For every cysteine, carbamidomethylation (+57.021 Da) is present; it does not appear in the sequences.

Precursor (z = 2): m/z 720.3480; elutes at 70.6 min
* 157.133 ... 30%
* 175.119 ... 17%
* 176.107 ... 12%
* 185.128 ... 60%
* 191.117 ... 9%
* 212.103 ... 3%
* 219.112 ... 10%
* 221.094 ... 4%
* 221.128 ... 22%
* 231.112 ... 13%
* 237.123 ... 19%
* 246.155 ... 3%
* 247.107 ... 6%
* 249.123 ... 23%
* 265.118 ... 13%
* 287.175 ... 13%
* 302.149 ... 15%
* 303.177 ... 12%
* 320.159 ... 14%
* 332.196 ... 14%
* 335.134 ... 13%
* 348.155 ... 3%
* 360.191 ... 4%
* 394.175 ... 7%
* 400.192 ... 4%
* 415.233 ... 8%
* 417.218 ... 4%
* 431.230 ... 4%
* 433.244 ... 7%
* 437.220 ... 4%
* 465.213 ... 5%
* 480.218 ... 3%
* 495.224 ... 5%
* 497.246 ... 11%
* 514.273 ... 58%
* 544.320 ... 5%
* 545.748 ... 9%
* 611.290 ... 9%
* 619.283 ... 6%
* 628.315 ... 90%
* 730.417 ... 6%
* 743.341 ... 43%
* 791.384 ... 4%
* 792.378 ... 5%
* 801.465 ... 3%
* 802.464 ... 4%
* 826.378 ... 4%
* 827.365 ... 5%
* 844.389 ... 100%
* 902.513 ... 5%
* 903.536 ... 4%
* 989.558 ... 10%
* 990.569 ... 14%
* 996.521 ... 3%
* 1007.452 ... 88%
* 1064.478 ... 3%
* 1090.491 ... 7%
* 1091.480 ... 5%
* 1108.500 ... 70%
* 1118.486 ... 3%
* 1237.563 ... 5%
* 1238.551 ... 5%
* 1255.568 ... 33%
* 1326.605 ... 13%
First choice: IAFTYTDNPNGAR
P(correct): 0.99
Modified residues: none
Formula: C63H94N18O21
Calculated monoisotopic mass: 1438.6841 Da
Precursor mass error: -1.8 ppm
Explained intensity: 86%
Bond coverage: 12 of 12
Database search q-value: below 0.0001
Protein: Phosphoribosylformylglycinamidine synthase subunit PurQ (purQ, Q5LS78)
Position in protein: 163-175
Measured neutral mass: 1438.681 Da
Peak assignments:
* 157.133 ... 30% "a2"
* 175.119 ... 17% "y1"
* 176.107 ... 12% "?"
* 185.128 ... 60% "b2"
* 191.117 ... 9% "int(AF-CO)"
* 212.103 ... 3% "int(NP)"
* 219.112 ... 10% "int(AF)"
* 221.094 ... 4% "?"
* 221.128 ... 22% "int(FT-CO)"
* 231.112 ... 13% "int(FT-H2O)"
* 237.123 ... 19% "int(TY-CO)"
* 246.155 ... 3% "y2"
* 247.107 ... 6% "int(TY-H2O)"
* 249.123 ... 23% "int(FT)"
* 265.118 ... 13% "int(TY)"
* 287.175 ... 13% "?"
* 302.149 ... 15% "int(AFT-H2O)"
* 303.177 ... 12% "y3"
* 320.159 ... 14% "int(AFT)"
* 332.196 ... 14% "b3"
* 335.134 ... 13% "?"
* 348.155 ... 3% "?"
* 360.191 ... 4% "?"
* 394.175 ... 7% "?"
* 400.192 ... 4% "y4-NH3"
* 415.233 ... 8% "b4-H2O"
* 417.218 ... 4% "y4"
* 431.230 ... 4% "?"
* 433.244 ... 7% "b4"
* 437.220 ... 4% "?"
* 465.213 ... 5% "?"
* 480.218 ... 3% "?"
* 495.224 ... 5% "y9-H2O²⁺"
* 497.246 ... 11% "y5-NH3"
* 514.273 ... 58% "y5"
* 544.320 ... 5% "?"
* 545.748 ... 9% "y10-H2O²⁺"
* 611.290 ... 9% "y6-NH3"
* 619.283 ... 6% "y11-H2O²⁺"
* 628.315 ... 90% "y6"
* 730.417 ... 6% "?"
* 743.341 ... 43% "y7"
* 791.384 ... 4% "?"
* 792.378 ... 5% "?"
* 801.465 ... 3% "?"
* 802.464 ... 4% "?"
* 826.378 ... 4% "y8-H2O"
* 827.365 ... 5% "y8-NH3"
* 844.389 ... 100% "y8"
* 902.513 ... 5% "?"
* 903.536 ... 4% "?"
* 989.558 ... 10% "?"
* 990.569 ... 14% "?"
* 996.521 ... 3% "?"
* 1007.452 ... 88% "y9"
* 1064.478 ... 3% "?"
* 1090.491 ... 7% "y10-H2O"
* 1091.480 ... 5% "y10-NH3"
* 1108.500 ... 70% "y10"
* 1118.486 ... 3% "?"
* 1237.563 ... 5% "y11-H2O"
* 1238.551 ... 5% "y11-NH3"
* 1255.568 ... 33% "y11"
* 1326.605 ... 13% "y12"

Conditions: Species listed for the study: Alteromonas macleodii and Ruegeria pomeroyi DSS-3. The sample: strain: DSS-3; material: cells; medium: acetate. Enzyme used for proteolysis: trypsin. MS/MS acquired on Orbitrap Fusion.